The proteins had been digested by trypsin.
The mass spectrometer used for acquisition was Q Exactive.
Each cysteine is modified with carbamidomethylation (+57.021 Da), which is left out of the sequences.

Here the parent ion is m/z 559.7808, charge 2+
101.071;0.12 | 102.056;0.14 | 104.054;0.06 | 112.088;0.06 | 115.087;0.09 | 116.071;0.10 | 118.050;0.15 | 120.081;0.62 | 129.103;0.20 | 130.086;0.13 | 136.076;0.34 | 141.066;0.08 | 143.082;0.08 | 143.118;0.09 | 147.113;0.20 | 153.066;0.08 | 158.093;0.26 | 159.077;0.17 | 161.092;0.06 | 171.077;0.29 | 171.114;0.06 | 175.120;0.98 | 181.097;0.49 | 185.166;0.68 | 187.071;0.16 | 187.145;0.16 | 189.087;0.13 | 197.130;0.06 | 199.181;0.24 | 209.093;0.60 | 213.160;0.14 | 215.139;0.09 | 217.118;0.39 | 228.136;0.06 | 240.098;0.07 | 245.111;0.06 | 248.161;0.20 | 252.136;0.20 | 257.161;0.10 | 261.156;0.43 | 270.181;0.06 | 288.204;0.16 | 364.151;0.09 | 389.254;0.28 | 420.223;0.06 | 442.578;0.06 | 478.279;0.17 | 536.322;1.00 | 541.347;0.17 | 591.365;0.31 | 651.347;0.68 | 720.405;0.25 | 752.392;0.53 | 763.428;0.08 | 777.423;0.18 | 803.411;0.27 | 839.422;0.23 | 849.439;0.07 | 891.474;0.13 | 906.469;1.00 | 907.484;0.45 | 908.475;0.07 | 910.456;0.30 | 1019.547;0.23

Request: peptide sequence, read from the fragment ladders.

Neutral precursor mass: 1117.547 Da, from m/z 559.7808 at charge 2+.

The y ladder begins at 19.018 (water plus a proton) and is read from the C-terminus:
y1 175.120: +156.102 = R
y2 288.204: +113.084 = L/I
y3 389.254: +101.050 = T
y4 536.322: +147.068 = F
y5 651.347: +115.025 = D
y6 752.392: +101.045 = T
y7 839.422: +87.030 = S
y8 910.456: +71.034 = A
From the last y ion to the intact peptide (MH+): 208.10 = tentatively A + H, order unknown

So far the sequence reads {208.10}ASTDFTLR, with masses in place of the unread parts. Leu and Ile weigh the same, so both are written L.

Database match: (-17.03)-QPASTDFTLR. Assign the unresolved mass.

208.10 = (-17.03)-QP (calculated 208.085)
Whole peptide: calculated 1117.540 Da, measured 1117.547.

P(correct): 99%
Fragment assignments: 101.071: immonium Q; 112.088: immonium R-NH3; 120.081: immonium F; 141.066: int AS-H2O; 158.093: y1-NH3; 159.077: int AS; 161.092: int ST-CO; 171.077: int ST-H2O; 175.120: y1; 181.097: a2; 187.145: int TL-CO; 189.087: int ST; 197.130: int TL-H2O; 209.093: b2; 215.139: int TL; 252.136: a3; 288.204: y2; 364.151: int TDF; 389.254: y3; 420.223: y7^2+; 536.322: y4; 651.347: y5; 752.392: y6; 839.422: y7; 910.456: y8